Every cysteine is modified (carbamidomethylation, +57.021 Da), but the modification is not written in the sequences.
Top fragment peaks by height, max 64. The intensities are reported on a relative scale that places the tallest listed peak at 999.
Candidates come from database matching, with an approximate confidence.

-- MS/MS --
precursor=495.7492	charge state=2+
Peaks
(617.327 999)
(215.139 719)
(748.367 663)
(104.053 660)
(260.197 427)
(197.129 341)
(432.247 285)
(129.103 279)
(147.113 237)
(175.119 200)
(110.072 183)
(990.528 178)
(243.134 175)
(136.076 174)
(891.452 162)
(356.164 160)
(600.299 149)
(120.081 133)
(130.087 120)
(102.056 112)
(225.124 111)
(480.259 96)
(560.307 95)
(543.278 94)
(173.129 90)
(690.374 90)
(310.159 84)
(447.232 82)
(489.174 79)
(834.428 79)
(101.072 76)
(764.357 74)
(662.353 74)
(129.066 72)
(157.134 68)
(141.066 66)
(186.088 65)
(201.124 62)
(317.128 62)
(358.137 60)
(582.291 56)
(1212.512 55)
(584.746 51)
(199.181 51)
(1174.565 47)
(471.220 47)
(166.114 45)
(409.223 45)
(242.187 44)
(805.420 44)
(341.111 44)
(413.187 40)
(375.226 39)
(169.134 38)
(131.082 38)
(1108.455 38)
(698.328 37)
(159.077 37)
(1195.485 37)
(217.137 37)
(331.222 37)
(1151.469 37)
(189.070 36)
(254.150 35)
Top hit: ELMGQGDLK
Match confidence: 99%
Calculated mass: 989.4852 Da
Mass error: -1.3 ppm
Backbone bonds with an ion: 7 of 8
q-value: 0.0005
Source protein: Uncharacterized protein (Tb08.29H22.140, Q57W16)
Organism: Trypanosoma brucei
Order not shown by the fragments: E1-L2
Peaks accounted for: imm Q = 101.072; a1 = 102.056; imm M = 104.053; y1-H2O = 129.103; y1-NH3 = 130.087; y1 = 147.113; internal GQ = 186.088; internal MG = 189.070; a2 = 215.139; b2-H2O = 225.124; y2-H2O = 242.187; b2 = 243.134; y2 = 260.197; internal MGQ = 317.128; b3-H2O = 356.164; internal GQGD = 358.137; y3 = 375.226; b4-H2O = 413.187; y4 = 432.247; y5-NH3 = 543.278; y5 = 560.307; y6-NH3 = 600.299; y6 = 617.327; y7 = 748.367

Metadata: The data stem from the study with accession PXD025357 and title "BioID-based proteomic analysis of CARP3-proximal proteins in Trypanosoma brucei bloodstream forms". The biological source of the sample is Trypanosoma brucei. Recorded for this sample: material: cells; time: bloodstream form. The protease here was trypsin. Mass spectrometer: Q Exactive. Peaks come from MaxQuant's processed lists, in which most multiply charged fragments are given as 1+.